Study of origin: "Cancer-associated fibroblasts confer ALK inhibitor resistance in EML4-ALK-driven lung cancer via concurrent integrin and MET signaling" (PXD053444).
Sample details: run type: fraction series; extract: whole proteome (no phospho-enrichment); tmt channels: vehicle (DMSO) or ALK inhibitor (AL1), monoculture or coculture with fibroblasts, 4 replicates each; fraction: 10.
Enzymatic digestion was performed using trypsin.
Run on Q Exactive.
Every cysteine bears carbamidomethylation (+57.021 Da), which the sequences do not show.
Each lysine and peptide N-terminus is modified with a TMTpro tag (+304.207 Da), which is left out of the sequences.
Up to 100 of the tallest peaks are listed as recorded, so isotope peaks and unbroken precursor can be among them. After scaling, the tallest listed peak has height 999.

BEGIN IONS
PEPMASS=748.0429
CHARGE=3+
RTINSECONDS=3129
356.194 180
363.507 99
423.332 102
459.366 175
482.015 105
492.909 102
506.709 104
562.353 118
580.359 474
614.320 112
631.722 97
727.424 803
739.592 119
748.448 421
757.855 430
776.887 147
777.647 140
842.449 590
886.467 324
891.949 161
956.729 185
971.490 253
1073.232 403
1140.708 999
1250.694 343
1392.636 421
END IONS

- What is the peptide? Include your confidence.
  RYFDENAAEDFEK [0.99]

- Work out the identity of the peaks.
  - 562.353: y2-H2O
- 580.359: y2
- 727.424: y3
- 842.449: y4
- 886.467: b4
- 971.490: y5

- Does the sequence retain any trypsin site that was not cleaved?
  The count is 1, after R1.